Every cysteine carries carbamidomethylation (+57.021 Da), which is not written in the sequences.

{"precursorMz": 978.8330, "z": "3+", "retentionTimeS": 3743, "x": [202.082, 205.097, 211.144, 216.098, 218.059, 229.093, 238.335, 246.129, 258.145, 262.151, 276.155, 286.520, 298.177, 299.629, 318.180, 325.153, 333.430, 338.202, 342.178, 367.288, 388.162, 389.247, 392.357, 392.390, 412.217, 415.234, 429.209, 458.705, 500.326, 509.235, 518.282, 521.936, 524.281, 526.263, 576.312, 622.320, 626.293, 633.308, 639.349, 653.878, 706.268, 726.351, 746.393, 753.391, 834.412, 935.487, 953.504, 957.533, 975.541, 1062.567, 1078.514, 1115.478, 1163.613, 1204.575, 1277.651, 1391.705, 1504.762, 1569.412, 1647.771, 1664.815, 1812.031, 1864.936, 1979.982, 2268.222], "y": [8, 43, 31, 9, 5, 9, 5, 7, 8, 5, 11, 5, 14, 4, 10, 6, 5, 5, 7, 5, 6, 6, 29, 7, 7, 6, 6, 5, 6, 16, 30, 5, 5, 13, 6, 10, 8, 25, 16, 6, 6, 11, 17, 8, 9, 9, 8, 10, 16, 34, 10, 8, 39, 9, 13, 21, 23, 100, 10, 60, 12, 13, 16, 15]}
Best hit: FGLPISNNINTVCLNNTSTKLDELEK (confidence 0.99)
Modifications: only the fixed ones
Calculated mass: 2933.4804 Da
Error: -1.1 ppm
Backbone bonds with an ion: 14 of 25
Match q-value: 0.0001
Protein's organism: Schistosoma mansoni
Neutral mass: 2933.477 Da
Order taken from the database: F1-G2, I5-N10, T11-V12, C13-L14, T19-K20, E23-L24, E25-K26
Annotated peaks:
y2 +EK	276.155
y4 +EL	518.282
y5 +D	633.308
y6 +L	746.393
y8 +TK	975.541
y9 +S	1062.567
y10 +T	1163.613
y11 +N	1277.651
y12 +N	1391.705
y14 +CL	1664.815
y16 +TV	1864.936
b2 +FG	205.097
b3 +L	318.180
b4 +P	415.234
y2-H2O	258.145
y8-H2O	957.533
y14-NH3	1647.771
int(SN)	202.082
int(LP)	211.144
int(NT)	216.098
int(NN)	229.093
int(PIS)	298.177
int(NNI)	342.178
int(CLN)	388.162
int(PISN)	412.217
int(ISNN)	429.209
int(PISNN)	526.263
int(PISNNI)	639.349

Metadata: Species sampled: Schistosoma mansoni. Conditions of this sample: material: esophageal fragment; time: adult, 45 days after mouse infection. Protease for the digest: trypsin.